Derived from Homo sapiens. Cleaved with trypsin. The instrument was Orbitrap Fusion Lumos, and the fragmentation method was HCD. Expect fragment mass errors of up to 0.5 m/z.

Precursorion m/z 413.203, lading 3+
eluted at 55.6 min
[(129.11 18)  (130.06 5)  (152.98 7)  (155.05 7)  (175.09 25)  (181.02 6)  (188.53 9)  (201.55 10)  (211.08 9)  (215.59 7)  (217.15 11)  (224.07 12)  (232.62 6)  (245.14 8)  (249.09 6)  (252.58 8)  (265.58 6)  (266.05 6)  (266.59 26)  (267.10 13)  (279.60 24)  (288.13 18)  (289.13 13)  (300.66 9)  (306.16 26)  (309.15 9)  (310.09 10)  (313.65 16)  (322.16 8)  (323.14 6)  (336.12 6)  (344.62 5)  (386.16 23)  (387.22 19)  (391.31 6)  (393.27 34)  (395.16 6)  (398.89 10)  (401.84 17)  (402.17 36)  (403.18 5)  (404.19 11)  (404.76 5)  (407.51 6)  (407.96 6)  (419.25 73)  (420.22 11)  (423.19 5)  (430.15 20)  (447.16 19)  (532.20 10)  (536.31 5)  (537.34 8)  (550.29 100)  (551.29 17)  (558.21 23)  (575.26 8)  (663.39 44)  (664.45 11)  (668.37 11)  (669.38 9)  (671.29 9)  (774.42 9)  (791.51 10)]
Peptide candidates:
1) [+43.0058]-HEHQLMLMR - 85%
2) anything else - 15%
Elemental formula: C51H84N18O14S2
Theoretical neutral mass: 1236.5856 Da
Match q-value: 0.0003
Observed mass: 1236.587 Da
Residues whose order the peaks leave open: none
Marked peaks: 152.98 [a1], 175.09 [y1], 181.02 [b1], 224.07 [b3++], 288.13 [b4++ or y2-H2O], 306.16 [y2], 310.09 [b2], 344.62 [b5++], 419.25 [y3], 420.22 [y3 iso1], 447.16 [b3], 532.20 [b8++], 550.29 [y4], 551.29 [y4 iso1], 575.26 [b4], 663.39 [y5], 664.45 [y5 iso1], 774.42 [y6-NH3], 791.51 [y6]